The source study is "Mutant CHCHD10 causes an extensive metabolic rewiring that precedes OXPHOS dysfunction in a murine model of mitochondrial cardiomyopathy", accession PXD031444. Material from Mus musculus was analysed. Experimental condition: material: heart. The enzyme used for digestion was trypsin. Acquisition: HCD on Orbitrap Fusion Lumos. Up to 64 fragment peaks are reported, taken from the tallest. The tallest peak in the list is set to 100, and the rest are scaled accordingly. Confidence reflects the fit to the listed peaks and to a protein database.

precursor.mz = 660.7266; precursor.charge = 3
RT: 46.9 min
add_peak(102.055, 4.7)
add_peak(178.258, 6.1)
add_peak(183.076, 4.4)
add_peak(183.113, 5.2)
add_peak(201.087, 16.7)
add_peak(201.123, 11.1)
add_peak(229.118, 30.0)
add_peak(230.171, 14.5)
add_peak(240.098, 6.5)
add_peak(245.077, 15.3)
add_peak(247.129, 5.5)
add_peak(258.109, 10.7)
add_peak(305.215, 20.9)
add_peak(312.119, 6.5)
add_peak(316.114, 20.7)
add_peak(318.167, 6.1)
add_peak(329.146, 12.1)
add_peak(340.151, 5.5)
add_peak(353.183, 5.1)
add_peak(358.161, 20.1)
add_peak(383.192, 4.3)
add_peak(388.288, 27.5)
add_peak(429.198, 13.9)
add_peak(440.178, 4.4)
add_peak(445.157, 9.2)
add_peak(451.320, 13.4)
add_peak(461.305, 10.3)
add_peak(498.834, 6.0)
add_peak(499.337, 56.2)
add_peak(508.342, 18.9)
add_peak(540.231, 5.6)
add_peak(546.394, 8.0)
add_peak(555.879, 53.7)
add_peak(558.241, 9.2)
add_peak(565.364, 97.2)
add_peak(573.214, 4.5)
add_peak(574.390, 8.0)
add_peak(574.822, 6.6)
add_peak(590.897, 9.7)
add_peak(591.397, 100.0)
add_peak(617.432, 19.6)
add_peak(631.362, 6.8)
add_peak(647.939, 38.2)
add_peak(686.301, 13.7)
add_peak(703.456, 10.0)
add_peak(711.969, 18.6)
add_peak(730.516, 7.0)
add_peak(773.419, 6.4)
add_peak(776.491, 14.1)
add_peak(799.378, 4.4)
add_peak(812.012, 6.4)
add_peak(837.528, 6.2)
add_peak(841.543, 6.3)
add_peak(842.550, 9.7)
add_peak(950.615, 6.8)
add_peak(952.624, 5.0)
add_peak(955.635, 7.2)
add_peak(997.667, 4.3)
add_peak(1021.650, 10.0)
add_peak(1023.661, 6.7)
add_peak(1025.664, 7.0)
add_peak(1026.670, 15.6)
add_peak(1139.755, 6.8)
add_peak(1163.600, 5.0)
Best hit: LDEAEQLALK(tmtpro)GGK(tmtpro) - 0.50; or LDEAEQIALK(tmtpro)GGK(tmtpro) - 0.50
Precursor neutral mass: 1979.158 Da
Assigned peaks under the best match:
591.397: y6++
565.364: y3+
499.337: y4++
555.879: y5++
647.939: y7++
229.118: b2+
305.215: whole tag
316.114: internal DEA
358.161: b3+
617.432: internal ALK(tmtpro)
508.342: y2+
711.969: y8++
201.087: internal EA
245.077: internal DE
776.491: y9++
429.198: b4+
686.301: b6+
451.320: y1+
329.146: internal AEQ
201.123: a2+
258.109: internal EQ
703.456: y8-NH3++
445.157: internal DEAE
558.241: b5+
546.394: internal LK(tmtpro)
730.516: internal LALK(tmtpro)
240.098: internal EQ-H2O
812.012: y10++
540.231: b5-H2O+
340.151: b3-H2O+
102.055: immonium E
799.378: b7+
183.076: internal EA-H2O
997.667: y4+